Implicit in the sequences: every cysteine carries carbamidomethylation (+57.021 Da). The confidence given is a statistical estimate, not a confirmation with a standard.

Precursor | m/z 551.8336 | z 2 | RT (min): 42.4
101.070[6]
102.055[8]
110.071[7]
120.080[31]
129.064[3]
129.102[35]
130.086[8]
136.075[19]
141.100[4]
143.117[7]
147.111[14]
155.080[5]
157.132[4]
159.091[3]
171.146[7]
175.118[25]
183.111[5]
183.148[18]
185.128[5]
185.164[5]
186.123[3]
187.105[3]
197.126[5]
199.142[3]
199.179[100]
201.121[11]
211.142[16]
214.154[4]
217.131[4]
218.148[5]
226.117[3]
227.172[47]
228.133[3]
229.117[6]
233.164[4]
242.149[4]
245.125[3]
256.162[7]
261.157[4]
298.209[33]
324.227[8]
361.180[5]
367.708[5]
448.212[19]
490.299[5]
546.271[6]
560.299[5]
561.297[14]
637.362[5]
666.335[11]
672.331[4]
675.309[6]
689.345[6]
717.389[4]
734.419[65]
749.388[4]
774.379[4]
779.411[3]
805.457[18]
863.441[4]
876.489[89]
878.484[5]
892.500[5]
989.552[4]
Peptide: LIAAPFTTLR (near certain)
Formula: C52H87N13O13; Share of listed intensity explained: 57%; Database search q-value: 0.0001; Observed mass: 1101.653 Da; Residues whose order the peaks leave open: T7-L9
Assigned peaks: {"199.18": "a2", "876.49": "y8", "734.42": "y6", "227.17": "b2", "298.21": "b3", "120.08": "Imm-F", "175.12": "y1", "805.46": "y7", "256.16": "int IAA", "490.30": "y4", "367.71": "y6 2+", "185.13": "int IA", "637.36": "y5", "217.13": "int PF-CO", "157.13": "int IA-CO", "717.39": "y6-NH3", "245.13": "int PF"}

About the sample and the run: Organism of origin: Arabidopsis thaliana. Experimental condition: strain: Col-0; material: seedling nuclei; time: 15-day-old seedlings; medium: MS medium with 1% sucrose; extract: nuclear protein extract. enzyme=trypsin. Instrument used: Q Exactive Plus.